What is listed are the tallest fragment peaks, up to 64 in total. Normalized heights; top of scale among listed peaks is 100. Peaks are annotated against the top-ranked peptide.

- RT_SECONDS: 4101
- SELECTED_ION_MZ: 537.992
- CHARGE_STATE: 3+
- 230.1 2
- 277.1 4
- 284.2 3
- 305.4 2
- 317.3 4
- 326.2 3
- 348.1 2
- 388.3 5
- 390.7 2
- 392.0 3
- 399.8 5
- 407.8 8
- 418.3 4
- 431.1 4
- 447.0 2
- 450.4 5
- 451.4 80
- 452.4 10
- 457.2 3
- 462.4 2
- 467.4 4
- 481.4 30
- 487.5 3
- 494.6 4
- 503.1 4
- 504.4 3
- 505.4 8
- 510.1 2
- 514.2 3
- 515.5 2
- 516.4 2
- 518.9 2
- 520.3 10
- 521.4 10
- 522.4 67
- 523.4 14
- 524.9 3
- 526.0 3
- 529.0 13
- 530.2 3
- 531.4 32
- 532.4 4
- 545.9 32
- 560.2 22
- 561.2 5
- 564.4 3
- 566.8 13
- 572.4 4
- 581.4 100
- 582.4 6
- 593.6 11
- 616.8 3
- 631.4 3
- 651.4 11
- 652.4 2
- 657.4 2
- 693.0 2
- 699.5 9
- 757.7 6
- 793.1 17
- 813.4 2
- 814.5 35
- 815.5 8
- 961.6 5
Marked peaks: 451.4: y1 +K(+304.21), 522.4: y2 +A, 651.4: y3 +E, 326.2: y3^2, 399.8: y4^2 +F, 457.2: y5^2 +D, 418.3: b1 +(+304.21)-I, 531.4: b2 +I, 699.5: b4 +PA, 814.5: b5 +D, 407.8: b5^2, 961.6: b6 +F, 481.4: b6^2, 545.9: b7^2 +E, 581.4: b8^2 +A, 505.4: y2-17, 452.4: y1 13C, 523.4: y2 13C, 532.4: b2 13C, 652.4: y3 13C, 815.5: b5 13C
Peptide call: (+304.21)-IIPADFEAK(+304.21), almost certain
Modifications: a TMTpro tag on the N-terminus and a TMTpro tag on K9
Monoisotopic mass: 1610.9529 Da
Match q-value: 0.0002
Protein match: Glutamate decarboxylase 1 (GAD1, Q99259)
Protein's organism: Homo sapiens
Measured neutral mass: 1610.954 Da

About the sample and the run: The material is from Homo sapiens. Sample conditions: material: retina (macular punch inferior to fovea); mixed in multiplex: post-mortem interval 12 h and 18 h, 7 donors; fraction: high pH fraction 29% acetonitrile. Digestion of the proteins employed trypsin. Fragmentation by CID; spectra measured on Orbitrap Eclipse. Fragment m/z values are accurate only to about 0.5.